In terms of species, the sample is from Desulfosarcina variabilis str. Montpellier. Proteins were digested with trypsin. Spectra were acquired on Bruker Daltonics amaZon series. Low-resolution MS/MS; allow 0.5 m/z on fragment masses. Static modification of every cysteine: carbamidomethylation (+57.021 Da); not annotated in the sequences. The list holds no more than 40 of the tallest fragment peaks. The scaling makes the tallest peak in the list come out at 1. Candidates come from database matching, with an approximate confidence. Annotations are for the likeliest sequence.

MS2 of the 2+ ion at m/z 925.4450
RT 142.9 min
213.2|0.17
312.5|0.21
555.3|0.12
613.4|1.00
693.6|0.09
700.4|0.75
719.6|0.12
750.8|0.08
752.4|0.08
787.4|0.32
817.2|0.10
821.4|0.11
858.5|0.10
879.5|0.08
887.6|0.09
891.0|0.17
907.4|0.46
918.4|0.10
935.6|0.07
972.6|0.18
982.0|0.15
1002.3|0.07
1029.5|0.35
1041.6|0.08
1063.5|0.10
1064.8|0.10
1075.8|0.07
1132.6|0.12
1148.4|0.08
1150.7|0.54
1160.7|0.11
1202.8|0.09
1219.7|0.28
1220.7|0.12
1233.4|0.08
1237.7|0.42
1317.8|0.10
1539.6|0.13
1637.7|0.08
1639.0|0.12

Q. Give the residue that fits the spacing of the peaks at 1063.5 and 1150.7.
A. Subtraction gives 87.2, which matches the residue mass of serine (S) (87.0).

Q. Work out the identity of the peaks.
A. y2 +GH 213.2, y3 +V 312.5, y6 +PGF 613.4, y7 +S 700.4, y8 +S 787.4, y9 +A 858.5, y11 +GG 972.6, y12 +G 1029.5, y13 +M 1160.7, y17^2 750.8, b8 821.4, b10 +GG 935.6, b12 +GA 1063.5, b13 +S 1150.7, b14 +S 1237.7, b18 1637.7, b13-18 1132.6, b14-18 1219.7, b14-18 iso1 1220.7

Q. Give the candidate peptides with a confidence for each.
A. FTTLAGVMGGGASSPGFVGH
Estimated confidence: 99%

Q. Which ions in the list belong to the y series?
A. y2, y3, y6, y7, y8, y9, y11, y12, y13 and y17.

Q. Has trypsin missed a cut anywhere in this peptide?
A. No missed cleavages.

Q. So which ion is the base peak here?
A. mz=613.4; ion=y6; description=the last 6 residues (PGFVGH), charge 1+